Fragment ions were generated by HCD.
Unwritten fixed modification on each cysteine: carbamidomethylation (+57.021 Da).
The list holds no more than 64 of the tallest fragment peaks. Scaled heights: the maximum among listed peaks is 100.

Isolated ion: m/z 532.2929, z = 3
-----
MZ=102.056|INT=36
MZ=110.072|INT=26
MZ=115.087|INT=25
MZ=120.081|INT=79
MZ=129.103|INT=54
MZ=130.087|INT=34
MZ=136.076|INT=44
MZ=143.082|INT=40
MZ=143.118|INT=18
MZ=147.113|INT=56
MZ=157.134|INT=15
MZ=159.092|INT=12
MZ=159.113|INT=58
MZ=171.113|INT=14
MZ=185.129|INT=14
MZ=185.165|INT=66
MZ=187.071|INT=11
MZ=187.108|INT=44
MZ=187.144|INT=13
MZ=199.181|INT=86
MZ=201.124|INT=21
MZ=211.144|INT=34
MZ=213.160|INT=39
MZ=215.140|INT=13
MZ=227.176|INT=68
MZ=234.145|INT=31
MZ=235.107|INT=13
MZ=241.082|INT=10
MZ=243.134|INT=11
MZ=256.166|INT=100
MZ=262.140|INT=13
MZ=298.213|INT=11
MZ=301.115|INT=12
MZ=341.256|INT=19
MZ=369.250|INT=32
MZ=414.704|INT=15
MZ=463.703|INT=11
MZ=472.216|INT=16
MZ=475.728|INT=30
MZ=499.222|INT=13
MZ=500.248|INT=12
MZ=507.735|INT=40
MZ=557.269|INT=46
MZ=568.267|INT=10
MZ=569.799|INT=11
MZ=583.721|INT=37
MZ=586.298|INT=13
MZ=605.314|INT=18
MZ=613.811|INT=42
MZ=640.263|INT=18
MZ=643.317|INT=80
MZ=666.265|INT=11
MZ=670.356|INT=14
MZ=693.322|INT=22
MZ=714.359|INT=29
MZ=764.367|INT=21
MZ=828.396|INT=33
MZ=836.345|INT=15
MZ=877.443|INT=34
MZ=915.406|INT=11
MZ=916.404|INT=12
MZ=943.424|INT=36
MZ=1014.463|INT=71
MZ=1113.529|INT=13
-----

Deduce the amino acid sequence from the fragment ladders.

Precursor m/z = 532.2929, charge = 3+, neutral mass = 1593.857 Da.

y series from the C-terminal end, starting value H2O + H+ (19.018):
y1 147.113: +128.095 = K
y2 234.145: +87.032 = S
y? 586.298: +352.153 = an unresolved gap
y? 643.317: +57.019 = G
y? 714.359: +71.042 = A
y? 828.396: +114.037 = N
y? 943.424: +115.028 = D
y? 1014.463: +71.039 = A
y? 1113.529: +99.066 = V
Final y -> MH+: 481.34 = an unresolved gap

b series (read from the N-terminus; start 1.007, a proton):
b2 143.082: +142.075 = possibly A + A
b3 256.166: +113.084 = L/I
b4 369.250: +113.084 = L/I

b 369.250 plus y 1113.529 differs from the neutral mass plus two protons by 113.09 = L/I

Reading, N- to C-terminus: (142.075 Da)LLLVADNAG(352.153 Da)SK (unresolved stretches are given as masses). Read L as L or I.

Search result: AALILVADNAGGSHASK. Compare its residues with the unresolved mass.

142.075: AA, 142.074 by calculation
352.153: GSHA, 352.150 by calculation
Whole peptide: calculated 1593.847 Da, measured 1593.857.

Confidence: 99%
Labelled peaks:
immonium H: 110.072
a2: 115.087
y1-H2O: 129.103
y1-NH3: 130.087
b2: 143.082
internal VA-CO: 143.118
y1: 147.113
internal AL-CO: 157.134
internal VA: 171.113
internal AL: 185.129
internal LV-CO: 185.165
internal AD: 187.071
internal LI-CO: 199.181
internal LV: 213.160
internal LI: 227.176
y2: 234.145
b3: 256.166
internal ALI: 298.213
internal ADN: 301.115
a4: 341.256
b4: 369.250
y9 2+: 414.704
y10-NH3 2+: 463.703
y10 2+: 472.216
y11-NH3 2+: 499.222
y11 2+: 507.735
y12 2+: 557.269
y6: 586.298
y13 2+: 613.811
y7: 643.317
y14 2+: 670.356
y8: 714.359
y9: 828.396
y10: 943.424
y11: 1014.463
y12: 1113.529